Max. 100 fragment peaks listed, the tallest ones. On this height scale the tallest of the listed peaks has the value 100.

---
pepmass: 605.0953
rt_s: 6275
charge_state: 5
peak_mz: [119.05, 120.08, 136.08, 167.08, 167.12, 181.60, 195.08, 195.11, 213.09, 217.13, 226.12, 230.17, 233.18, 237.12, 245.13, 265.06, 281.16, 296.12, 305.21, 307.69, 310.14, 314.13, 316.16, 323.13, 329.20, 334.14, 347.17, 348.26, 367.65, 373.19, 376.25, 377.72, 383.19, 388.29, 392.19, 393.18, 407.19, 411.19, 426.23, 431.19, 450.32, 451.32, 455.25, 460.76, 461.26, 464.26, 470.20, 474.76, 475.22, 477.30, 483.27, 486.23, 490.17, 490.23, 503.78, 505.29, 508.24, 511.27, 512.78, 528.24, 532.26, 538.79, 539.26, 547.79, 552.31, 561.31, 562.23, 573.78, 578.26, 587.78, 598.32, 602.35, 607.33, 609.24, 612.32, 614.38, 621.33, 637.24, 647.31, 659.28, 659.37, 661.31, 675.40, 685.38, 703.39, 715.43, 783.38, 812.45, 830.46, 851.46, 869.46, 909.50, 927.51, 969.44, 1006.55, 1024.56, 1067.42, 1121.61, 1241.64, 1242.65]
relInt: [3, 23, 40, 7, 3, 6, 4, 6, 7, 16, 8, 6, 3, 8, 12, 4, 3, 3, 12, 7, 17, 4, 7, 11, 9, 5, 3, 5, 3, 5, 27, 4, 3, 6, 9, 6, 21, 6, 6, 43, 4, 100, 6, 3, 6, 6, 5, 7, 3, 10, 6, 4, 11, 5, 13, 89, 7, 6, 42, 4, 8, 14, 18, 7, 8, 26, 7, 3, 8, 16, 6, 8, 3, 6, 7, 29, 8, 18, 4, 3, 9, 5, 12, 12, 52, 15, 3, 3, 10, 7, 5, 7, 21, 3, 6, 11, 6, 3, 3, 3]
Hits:
1) (+304.21)-AEPTPS(+79.97)PQFPFADMPPPDTYK(+304.21) (98%)
Mods: a TMTpro tag on the N-terminus, phosphorylation on S6 and a TMTpro tag on K21
Calculated mass: 3020.4528 Da
Mass error: -4.2 ppm
Cleavages seen: 11 of 20
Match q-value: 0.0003
From protein: Titin (Ttn, A2ASS6)
Order not fixed by the main ion series: P5-M14
Assigned peaks: 120.08 (imm F), 136.08 (imm Y), 167.12 (internal-PP-CO), 195.11 (internal-PP), 213.09 (internal-PD), 217.13 (internal-FP-CO), 226.12 (internal-PQ), 245.13 (internal-FP), 265.06 (internal-PS(+79.97)), 296.12 (internal-PDT-H2O), 305.21 (cleaved tag), 307.69 (y2 2+), 310.14 (internal-PPD), 314.13 (internal-PDT), 316.16 (internal-PFA), 334.14 (internal-FAD), 348.26 (a1), 373.19 (internal-PQF), 376.25 (b1), 407.19 (internal-PPPD), 411.19 (internal-PPDT), 431.19 (internal-PFAD), 451.32 (y1), 455.25 (y5-H2O 2+), 464.26 (y5 2+), 477.30 (a2), 490.17 (internal-PS(+79.97)PQ), 503.78 (y6-H2O 2+), 505.29 (b2), 508.24 (internal-PPPDT), 512.78 (y6 2+), 552.31 (y7-H2O 2+), 561.31 (y7 2+), 562.23 (internal-PFADM), 602.35 (b3), 614.38 (y2), 637.24 (internal-PS(+79.97)PQF), 659.28 (internal-PFADMP), 675.40 (a4), 685.38 (b4-H2O), 703.39 (b4), 715.43 (y3), 812.45 (y4-H2O), 830.46 (y4), 869.46 (b6-H3PO4), 909.50 (y5-H2O), 927.51 (y5), 1006.55 (y6-H2O), 1024.56 (y6), 1121.61 (y7), 1241.64 (b9-H3PO4), 1242.65 (b9-H3PO4 isotope)

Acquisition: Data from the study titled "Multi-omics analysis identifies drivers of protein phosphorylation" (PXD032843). Origin (species): Mus musculus. Recorded for this sample: strain: Collaborative Cross strains (mixed in multiplex); material: heart; treatment: fasted 6 hours; extract: Fe-NTA phosphopeptide enrichment; multiplexed samples: male and female mice of 58 Collaborative Cross strains plus pooled reference. The peptides result from digestion with trypsin. Fragmentation used: HCD.